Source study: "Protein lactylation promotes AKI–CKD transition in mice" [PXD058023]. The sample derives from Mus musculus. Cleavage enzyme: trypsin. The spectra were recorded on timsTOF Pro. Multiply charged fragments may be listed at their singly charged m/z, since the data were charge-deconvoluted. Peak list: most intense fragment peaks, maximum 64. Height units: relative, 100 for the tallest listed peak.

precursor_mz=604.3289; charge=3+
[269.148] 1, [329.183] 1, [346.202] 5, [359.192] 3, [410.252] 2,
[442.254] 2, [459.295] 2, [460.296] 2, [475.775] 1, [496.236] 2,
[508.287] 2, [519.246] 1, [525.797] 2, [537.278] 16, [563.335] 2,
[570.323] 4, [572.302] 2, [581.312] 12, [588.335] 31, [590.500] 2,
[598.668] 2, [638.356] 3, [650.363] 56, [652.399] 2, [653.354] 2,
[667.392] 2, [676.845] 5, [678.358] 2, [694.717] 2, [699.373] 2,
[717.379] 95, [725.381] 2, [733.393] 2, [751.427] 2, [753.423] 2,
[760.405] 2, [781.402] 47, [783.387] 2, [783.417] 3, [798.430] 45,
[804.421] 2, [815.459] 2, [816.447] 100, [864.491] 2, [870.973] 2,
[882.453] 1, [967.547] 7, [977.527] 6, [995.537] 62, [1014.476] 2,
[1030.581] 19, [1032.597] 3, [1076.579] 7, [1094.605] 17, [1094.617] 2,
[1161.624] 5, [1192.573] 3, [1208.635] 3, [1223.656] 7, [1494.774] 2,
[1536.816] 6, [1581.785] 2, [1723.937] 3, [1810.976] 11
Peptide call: AHSIQIMK(hib)VEEIAAGK
Match confidence: highly likely, 90%
Calculated monoisotopic mass: 1809.9659 Da; Backbone bonds with an ion: 10 of 15; Source protein: Large ribosomal subunit protein eL20 (Rpl18a, P62717); Location: 121-136; Stretches of unproven order: A1-Q5, G15-K16
Assigned peaks:
- 269.148: b5++
- 329.183: y4-NH3
- 346.202: y4
- 359.192: y7++
- 459.295: y5
- 537.278: b5
- 570.323: y6-H2O
- 572.302: y10-H2O++
- 581.312: y10++
- 588.335: y6
- 650.363: b6
- 676.845: b11++
- 699.373: y7-H2O
- 717.379: y7
- 733.393: b12++
- 760.405: b13-NH3++
- 781.402: b7
- 798.430: y8-H2O
- 804.421: b14++
- 816.447: y8
- 967.547: a8
- 977.527: b8-H2O
- 995.537: b8
- 1030.581: y9
- 1076.579: b9-H2O
- 1094.605: b9
- 1161.624: y10
- 1223.656: b10
- 1536.816: b13
- 1810.976: parent